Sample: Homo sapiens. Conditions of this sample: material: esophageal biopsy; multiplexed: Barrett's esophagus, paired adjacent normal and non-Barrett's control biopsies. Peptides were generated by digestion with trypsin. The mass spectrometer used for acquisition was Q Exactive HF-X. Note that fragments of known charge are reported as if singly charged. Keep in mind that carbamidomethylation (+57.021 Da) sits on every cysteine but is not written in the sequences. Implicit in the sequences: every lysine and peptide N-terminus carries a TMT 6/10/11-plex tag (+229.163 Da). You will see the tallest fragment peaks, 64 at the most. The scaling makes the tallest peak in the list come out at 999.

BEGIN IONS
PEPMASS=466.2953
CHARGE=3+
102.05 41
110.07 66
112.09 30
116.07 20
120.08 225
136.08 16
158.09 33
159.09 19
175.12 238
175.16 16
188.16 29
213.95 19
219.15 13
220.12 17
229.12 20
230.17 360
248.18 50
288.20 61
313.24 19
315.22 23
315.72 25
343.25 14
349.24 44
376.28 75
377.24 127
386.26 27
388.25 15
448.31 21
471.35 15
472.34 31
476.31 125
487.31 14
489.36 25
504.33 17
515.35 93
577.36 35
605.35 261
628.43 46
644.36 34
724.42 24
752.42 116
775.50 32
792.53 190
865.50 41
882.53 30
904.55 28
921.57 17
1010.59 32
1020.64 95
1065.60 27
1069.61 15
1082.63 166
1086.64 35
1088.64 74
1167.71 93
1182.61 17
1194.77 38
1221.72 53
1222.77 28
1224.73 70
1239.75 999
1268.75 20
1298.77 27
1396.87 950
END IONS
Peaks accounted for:
- 175.12: y1 +R
- 792.53: y4 +FLK
- 921.57: y5 +E
- 1020.64: y6 +V
- 377.24: b1 +F
- 476.31: b2 +V
- 605.35: b3 +E
- 752.42: b4 +F
- 865.50: b5 +L
- 1222.77: b6 +K
- 158.09: y1-NH3
- 515.35: y2-NH3
- 628.43: y3-NH3
- 775.50: y4-NH3
- 388.25: y4-NH3²⁺
- 904.55: y5-NH3
- 349.24: a1
- 448.31: a2
- 577.36: a3
- 724.42: a4
- 1194.77: a6
- 1396.87: precursor
- 102.05: imm(E)
- 112.09: imm(R-NH3)
- 120.08: imm(F)
- 230.17: cleaved tag
Top candidate: FVEFLKR, 99%
Mods: only the fixed ones
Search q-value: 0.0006
Precursor neutral mass: 1395.864 Da
Order not fixed by the main ion series: none